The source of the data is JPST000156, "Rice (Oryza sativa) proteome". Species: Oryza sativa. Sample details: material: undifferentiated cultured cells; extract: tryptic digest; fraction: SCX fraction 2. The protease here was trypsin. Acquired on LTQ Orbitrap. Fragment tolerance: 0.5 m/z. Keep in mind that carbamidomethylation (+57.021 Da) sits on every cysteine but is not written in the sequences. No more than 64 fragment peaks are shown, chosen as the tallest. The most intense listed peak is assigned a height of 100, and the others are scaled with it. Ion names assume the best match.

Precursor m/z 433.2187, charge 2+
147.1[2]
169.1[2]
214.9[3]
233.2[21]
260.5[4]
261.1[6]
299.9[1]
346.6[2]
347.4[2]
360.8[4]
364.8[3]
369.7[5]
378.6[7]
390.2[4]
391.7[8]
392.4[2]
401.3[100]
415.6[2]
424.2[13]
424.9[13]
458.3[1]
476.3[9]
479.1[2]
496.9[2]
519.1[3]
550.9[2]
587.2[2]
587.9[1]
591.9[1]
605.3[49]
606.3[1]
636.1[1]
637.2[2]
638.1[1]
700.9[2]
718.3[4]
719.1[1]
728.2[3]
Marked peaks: 147.1 is y1, 476.3 is y4, 605.3 is y5, 718.3 is y6, 261.1 is b2, 390.2 is b3, 519.1 is b4, 233.2 is a2, 424.2 is parent-H2O^2, 719.1 is y6 iso1
Hits:
* M[Oxidation]IEESLK, 98%
Calculated mass: 864.4263 Da
Error: -4.0 ppm
Cleavages seen: 5 of 6
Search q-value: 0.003
Order taken from the database: S5-L6